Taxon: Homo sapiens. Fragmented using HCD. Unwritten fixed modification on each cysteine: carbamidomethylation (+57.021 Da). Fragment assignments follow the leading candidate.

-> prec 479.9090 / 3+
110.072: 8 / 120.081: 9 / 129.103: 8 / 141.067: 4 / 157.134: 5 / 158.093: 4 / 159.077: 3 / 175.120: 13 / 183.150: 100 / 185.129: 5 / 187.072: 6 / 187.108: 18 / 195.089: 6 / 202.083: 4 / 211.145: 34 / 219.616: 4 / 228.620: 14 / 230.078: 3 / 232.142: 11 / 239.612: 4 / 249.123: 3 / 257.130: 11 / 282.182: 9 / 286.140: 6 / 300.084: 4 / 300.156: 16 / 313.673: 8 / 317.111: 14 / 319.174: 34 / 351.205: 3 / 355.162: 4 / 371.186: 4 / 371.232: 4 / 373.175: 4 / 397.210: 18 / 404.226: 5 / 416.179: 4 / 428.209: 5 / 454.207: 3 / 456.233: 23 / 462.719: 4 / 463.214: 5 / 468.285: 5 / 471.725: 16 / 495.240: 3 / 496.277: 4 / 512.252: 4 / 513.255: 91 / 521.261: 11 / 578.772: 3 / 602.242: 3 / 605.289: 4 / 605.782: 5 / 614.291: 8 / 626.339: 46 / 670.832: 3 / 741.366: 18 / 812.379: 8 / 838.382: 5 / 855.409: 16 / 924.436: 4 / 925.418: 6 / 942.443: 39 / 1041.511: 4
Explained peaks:
- 183.15: a2
- 513.26: y5
- 626.34: y6
- 942.44: y9
- 211.15: b2
- 319.17: y3
- 456.23: y4
- 741.37: y7
- 397.21: b4
- 187.11: int. VS
- 300.16: int. LAD
- 855.41: y8
- 471.73: y9++
- 317.11: int. SND
- 228.62: y4++
- 175.12: y1
- 521.26: y10++
- 232.14: y2
- 257.13: y5++
- 282.18: b3
- 110.07: Imm-H
- 812.38: b8
- 614.29: y12++
- 313.67: y6++
- 286.14: int. ADV
- 187.07: int. AD
- 925.42: y9-NH3
- 195.09: int. GH
- 157.13: int. LA-CO
- 185.13: int. LA
- 463.21: y9-NH3++
- 428.21: y8++
- 605.78: y12-NH3++
- 838.38: y8-NH3
- 468.29: a5
- 202.08: int. SN
- 512.25: y10-H2O++
- 219.62: y4-H2O++
- 462.72: y9-H2O++
- 158.09: y1-NH3
- 1041.51: y10
- 373.18: int. ADVS
- 496.28: b5
- 371.19: y7++
- 924.44: y9-H2O
- 416.18: int. DVSN
- 605.29: y12-H2O++
- 495.24: y5-H2O
- 230.08: int. ND
- 578.77: y11++
- 159.08: int. AD-CO
- 670.83: y13++
Top hit: PLADVSNDLGHSGR, 99%
Modifications: none
Chemical formula: C59H96N20O22
Precursor error: +3.0 ppm
Share of listed intensity explained: 93%
Bonds covered: 13 of 13
Source protein: RNA polymerase II elongation factor ELL (ELL, P55199)
Position in protein: 396-409
Order not fixed by the main ion series: none